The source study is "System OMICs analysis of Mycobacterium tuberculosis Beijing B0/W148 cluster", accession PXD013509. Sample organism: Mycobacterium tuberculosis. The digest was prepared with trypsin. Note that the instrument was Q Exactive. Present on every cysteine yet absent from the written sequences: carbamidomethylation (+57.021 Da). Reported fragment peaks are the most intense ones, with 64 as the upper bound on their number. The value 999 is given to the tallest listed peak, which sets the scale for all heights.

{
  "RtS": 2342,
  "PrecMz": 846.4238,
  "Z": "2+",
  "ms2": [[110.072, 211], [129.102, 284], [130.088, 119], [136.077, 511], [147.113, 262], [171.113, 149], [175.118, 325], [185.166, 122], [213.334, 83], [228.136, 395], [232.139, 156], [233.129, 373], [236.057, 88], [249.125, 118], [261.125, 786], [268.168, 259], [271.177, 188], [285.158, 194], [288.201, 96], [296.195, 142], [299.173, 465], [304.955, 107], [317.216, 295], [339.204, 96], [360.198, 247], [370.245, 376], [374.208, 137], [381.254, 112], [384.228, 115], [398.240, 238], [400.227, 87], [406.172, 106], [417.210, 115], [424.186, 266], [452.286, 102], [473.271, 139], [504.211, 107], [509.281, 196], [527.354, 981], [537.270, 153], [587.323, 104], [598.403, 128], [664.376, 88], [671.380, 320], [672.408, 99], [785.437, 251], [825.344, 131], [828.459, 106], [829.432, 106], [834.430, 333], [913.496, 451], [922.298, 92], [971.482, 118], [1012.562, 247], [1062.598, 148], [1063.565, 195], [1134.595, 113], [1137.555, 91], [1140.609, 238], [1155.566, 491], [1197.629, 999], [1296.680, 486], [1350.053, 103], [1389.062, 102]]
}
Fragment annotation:
147.113: y1+
834.430: y7+
971.482: y8+
1155.566: y10+
261.125: b2+
424.186: b3+
537.270: b4+
129.102: y1-H2O+
130.088: y1-NH3+
1137.555: y10-H2O+
406.172: b3-H2O+
233.129: a2+
374.208: PYL internal
504.211: PQYD internal
110.072: immonium H
136.077: immonium Y
Potential peptides:
  YPYLPSHPQYDLAK (90%)
Modified residues: none; Formula: C81H114N18O22; Monoisotopic mass: 1690.8355 Da; Precursor mass error: -1.5 ppm; Share of listed intensity explained: 29%; Backbone bonds with an ion: 6 of 13; From protein: O-succinylhomoserine sulfhydrylase (metZ, P9WGB5); Species: Mycobacterium tuberculosis; Neutral mass: 1690.833 Da; Order not shown by the fragments: Y1-P2, P5-S6, P8-A13